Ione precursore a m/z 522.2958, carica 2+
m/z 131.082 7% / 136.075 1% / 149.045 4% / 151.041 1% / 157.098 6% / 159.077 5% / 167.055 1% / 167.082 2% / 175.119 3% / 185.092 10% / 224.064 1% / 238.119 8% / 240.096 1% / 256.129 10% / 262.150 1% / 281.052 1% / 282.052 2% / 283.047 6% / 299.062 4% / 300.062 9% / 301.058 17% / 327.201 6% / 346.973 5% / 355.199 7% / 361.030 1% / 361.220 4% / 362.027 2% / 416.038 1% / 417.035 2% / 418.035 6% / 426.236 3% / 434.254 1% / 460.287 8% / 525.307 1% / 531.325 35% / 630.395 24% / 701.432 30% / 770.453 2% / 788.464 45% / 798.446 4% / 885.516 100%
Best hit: SAPSAVAVVSR [99%]
Modified residues: none
Elemental formula: C44H78N14O15
Explained intensity: 80%
Cleavages seen: 9 of 10
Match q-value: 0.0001
Protein: Far upstream element-binding protein 3 isoform X1 (LOC113494229, A0A7E5VJ04)
Precursor neutral mass: 1042.577 Da
Order not fixed by the main ion series: S1-A2
Fragment assignments:
131.082 a2
157.098 int(PS-CO)
159.077 b2
167.082 int(PS-H2O)
175.119 y1
185.092 int(PS)
238.119 b3-H2O
256.129 b3
262.150 y2
355.199 int(PSAV)
361.220 y3
426.236 int(PSAVA)
434.254 y9-H2O^2
460.287 y4
525.307 int(PSAVAV)
531.325 y5
630.395 y6
701.432 y7
770.453 y8-H2O
788.464 y8
885.516 y9

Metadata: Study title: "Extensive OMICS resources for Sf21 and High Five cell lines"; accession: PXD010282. Organisms in this study: Spodoptera frugiperda and Trichoplusia ni. Sample details: strain: High Five; material: cells; extract: tryptic peptides, high pH reversed-phase prefractionated; method: MaxQuant Andromeda peak list, HCD FTMS. enzyme=trypsin. The software merged each recognised isotope cluster into one peak at charge 1.